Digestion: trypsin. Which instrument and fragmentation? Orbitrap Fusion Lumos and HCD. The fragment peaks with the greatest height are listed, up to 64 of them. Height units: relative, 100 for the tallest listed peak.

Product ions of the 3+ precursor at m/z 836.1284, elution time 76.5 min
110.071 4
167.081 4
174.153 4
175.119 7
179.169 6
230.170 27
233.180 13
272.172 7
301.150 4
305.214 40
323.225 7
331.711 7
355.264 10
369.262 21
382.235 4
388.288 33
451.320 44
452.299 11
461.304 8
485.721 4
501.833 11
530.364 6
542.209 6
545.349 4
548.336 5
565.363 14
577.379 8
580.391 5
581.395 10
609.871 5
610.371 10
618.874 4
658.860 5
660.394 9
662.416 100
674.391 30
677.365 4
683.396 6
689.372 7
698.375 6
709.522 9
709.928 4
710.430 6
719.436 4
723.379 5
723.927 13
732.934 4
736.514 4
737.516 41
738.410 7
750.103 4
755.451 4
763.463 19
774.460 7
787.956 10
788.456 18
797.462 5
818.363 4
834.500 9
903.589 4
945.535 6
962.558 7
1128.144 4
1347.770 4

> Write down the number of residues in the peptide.
Length: 14 residues.

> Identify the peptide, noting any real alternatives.
(tmtpro)-K(tmtpro)PS(ph)VSEEVQATPNK(tmtpro), probability 95%

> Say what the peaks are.
301.15 is QAT internal, 305.21 is tag ion, 331.71 is y3(2+), 369.26 is b1(2+), 382.24 is y4(2+), 451.32 is y1, 452.30 is b3-H3PO4(2+), 501.83 is b4-H3PO4(2+), 545.35 is b5-H3PO4(2+), 548.34 is y2-NH3, 565.36 is y2, 609.87 is b6-H3PO4(2+), 658.86 is b6(2+), 662.42 is y3, 674.39 is b7-H3PO4(2+), 709.52 is a1, 723.38 is b7(2+), 723.93 is b8-H3PO4(2+), 737.52 is b1, 763.46 is y4, 787.96 is b9-H3PO4(2+), 834.50 is y5, 903.59 is b3-H3PO4, 945.54 is y6-NH3, 962.56 is y6, 1347.77 is b7-H3PO4

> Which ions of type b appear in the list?
b1, b6 and b7.

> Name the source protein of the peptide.
G patch domain-containing protein 8 (GPATCH8, Q9UKJ3), residues 1105 to 1118.

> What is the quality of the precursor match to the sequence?
Calculated m/z 836.1293 implies an error of -1.1 ppm.

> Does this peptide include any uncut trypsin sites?
Zero.